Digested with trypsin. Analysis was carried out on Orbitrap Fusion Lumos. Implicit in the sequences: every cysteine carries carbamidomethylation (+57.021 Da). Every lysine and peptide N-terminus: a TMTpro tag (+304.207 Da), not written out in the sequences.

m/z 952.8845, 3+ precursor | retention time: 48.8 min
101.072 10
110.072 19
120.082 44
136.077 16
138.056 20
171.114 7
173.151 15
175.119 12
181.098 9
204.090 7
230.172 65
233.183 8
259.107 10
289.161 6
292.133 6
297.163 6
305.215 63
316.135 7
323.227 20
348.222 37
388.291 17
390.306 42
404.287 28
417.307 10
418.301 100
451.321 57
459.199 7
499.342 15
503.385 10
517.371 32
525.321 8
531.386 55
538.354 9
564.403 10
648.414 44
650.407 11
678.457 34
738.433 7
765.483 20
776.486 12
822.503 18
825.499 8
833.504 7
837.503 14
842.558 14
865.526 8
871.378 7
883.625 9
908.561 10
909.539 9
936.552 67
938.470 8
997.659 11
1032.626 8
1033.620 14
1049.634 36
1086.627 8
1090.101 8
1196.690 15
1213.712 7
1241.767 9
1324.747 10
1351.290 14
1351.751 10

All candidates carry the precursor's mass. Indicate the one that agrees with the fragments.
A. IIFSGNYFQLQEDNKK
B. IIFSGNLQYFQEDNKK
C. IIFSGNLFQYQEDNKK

Option C: IIFSGNLFQYQEDNKK. Tally of matched b and y ions: 11 for A, 12 for B and 14 for C.

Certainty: probable, 90%
Explained peaks: 101.07 (Q immonium), 120.08 (F immonium), 136.08 (Y immonium), 259.11 (int SGN), 305.22 (tag ion), 390.31 (a1), 418.30 (b1), 451.32 (y1), 499.34 (y3^2+), 503.39 (a2), 531.39 (b2), 678.46 (b3), 765.48 (b4), 822.50 (b5), 883.63 (y2), 908.56 (a6), 936.55 (b6), 997.66 (y3), 1049.63 (b7), 1090.10 (y13^2+), 1196.69 (b8), 1324.75 (b9)